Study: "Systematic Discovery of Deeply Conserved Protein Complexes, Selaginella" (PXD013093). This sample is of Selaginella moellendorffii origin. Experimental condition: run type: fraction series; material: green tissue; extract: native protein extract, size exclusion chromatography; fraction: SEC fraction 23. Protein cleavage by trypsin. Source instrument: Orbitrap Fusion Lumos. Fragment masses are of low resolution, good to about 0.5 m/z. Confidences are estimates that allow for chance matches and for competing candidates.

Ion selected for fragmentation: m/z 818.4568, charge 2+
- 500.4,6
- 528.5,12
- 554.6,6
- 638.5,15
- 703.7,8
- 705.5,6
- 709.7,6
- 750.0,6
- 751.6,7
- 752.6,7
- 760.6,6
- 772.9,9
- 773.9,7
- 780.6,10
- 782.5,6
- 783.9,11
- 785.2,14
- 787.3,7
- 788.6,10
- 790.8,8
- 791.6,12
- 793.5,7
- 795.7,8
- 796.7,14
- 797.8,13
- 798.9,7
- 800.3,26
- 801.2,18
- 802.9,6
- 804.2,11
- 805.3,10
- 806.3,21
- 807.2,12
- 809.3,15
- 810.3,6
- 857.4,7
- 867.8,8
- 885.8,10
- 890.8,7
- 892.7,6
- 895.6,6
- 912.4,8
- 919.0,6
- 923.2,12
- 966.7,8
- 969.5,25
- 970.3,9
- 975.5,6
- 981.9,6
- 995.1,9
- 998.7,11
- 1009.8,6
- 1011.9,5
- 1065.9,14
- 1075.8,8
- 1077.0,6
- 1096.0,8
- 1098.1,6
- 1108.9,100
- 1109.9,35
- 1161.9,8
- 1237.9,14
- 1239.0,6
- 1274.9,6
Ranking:
* GIDLEPFLLYIQSK (prob. 98%)
Calculated mass: 1634.8920 Da
Precursor error: +4.3 ppm
Intensity explained: 33%
Bond coverage: 7 of 13
Neutral mass: 1634.899 Da
Order not fixed by the main ion series: G1-L4, F7-L8, Q12-K14
Assigned peaks:
- 500.4,6 [a5]
- 528.5,12 [b5]
- 554.6,6 [?]
- 638.5,15 [y5]
- 703.7,8 [?]
- 705.5,6 [?]
- 709.7,6 [?]
- 750.0,6 [?]
- 751.6,7 [y6]
- 752.6,7 [?]
- 760.6,6 [?]
- 772.9,9 [?]
- 773.9,7 [?]
- 780.6,10 [?]
- 782.5,6 [?]
- 783.9,11 [?]
- 785.2,14 [?]
- 787.3,7 [?]
- 788.6,10 [?]
- 790.8,8 [?]
- 791.6,12 [?]
- 793.5,7 [?]
- 795.7,8 [?]
- 796.7,14 [?]
- 797.8,13 [?]
- 798.9,7 [?]
- 800.3,26 [?]
- 801.2,18 [?]
- 802.9,6 [?]
- 804.2,11 [?]
- 805.3,10 [?]
- 806.3,21 [?]
- 807.2,12 [?]
- 809.3,15 [?]
- 810.3,6 [?]
- 857.4,7 [?]
- 867.8,8 [?]
- 885.8,10 [b8]
- 890.8,7 [?]
- 892.7,6 [?]
- 895.6,6 [?]
- 912.4,8 [?]
- 919.0,6 [?]
- 923.2,12 [?]
- 966.7,8 [?]
- 969.5,25 [?]
- 970.3,9 [?]
- 975.5,6 [?]
- 981.9,6 [?]
- 995.1,9 [?]
- 998.7,11 [b9]
- 1009.8,6 [?]
- 1011.9,5 [y8]
- 1065.9,14 [?]
- 1075.8,8 [?]
- 1077.0,6 [?]
- 1096.0,8 [?]
- 1098.1,6 [?]
- 1108.9,100 [y9]
- 1109.9,35 [y9+i]
- 1161.9,8 [b10]
- 1237.9,14 [y10]
- 1239.0,6 [y10+i]
- 1274.9,6 [b11]